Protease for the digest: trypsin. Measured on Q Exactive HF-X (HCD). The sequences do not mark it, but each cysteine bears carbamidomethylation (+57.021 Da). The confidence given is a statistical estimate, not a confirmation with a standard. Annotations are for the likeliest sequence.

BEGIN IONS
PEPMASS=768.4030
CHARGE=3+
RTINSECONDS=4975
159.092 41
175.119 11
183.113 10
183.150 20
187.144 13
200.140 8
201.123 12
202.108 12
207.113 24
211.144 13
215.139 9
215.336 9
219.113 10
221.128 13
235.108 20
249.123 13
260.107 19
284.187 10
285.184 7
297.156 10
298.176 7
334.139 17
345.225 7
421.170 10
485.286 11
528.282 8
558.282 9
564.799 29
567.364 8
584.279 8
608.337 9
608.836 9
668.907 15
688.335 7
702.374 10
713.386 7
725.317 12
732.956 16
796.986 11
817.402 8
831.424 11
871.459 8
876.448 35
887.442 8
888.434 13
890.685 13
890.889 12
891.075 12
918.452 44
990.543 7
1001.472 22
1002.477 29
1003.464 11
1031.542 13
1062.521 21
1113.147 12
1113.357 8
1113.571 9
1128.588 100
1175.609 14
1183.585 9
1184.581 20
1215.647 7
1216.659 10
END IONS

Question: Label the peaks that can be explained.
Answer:
  159.092 imm(W)
  175.119 y1
  298.176 int(PSL)
  345.225 y3
  564.799 y10++
  702.374 y6
  713.386 b7
  831.424 y7
  876.448 b8
  918.452 y8
  1031.542 y9
  1062.521 b9
  1128.588 y10
  1175.609 b10

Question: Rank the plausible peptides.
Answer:
- TDAKPSLYWLPLSEEEVGLR: very strong

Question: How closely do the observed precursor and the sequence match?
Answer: The m/z should be 768.4021 in theory, so the error is +1.2 ppm.